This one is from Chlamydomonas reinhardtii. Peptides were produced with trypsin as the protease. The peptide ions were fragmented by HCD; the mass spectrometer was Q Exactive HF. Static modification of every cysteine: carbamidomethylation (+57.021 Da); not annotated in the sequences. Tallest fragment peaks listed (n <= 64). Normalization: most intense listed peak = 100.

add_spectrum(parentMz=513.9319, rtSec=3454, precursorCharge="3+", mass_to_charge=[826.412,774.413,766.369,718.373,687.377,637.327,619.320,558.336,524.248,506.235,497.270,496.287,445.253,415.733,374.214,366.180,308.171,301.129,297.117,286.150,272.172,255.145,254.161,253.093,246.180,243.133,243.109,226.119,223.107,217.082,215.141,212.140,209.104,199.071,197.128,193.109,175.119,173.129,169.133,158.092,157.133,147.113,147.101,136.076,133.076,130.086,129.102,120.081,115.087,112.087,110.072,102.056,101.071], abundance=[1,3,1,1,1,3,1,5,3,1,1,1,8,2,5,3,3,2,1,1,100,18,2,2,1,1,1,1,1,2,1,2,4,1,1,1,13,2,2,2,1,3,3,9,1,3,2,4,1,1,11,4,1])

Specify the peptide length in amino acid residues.
The peptide has 14 residues.

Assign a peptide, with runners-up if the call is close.
AHVSELESELAAQR
Chance of being right: 0.99
Close rivals: -

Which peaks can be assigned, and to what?
101.07 Q immonium
102.06 E immonium
110.07 H immonium
112.09 R-NH3 immonium
158.09 y1-NH3
175.12 y1
209.10 b2
286.15 y2-NH3
308.17 b3
374.21 y3
445.25 y4
506.24 b5-H2O
524.25 b5
558.34 y5
619.32 b6-H2O
637.33 b6
687.38 y6
766.37 b7
774.41 y7

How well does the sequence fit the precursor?
That is an error of +3.2 ppm, since the calculated m/z is 513.9302.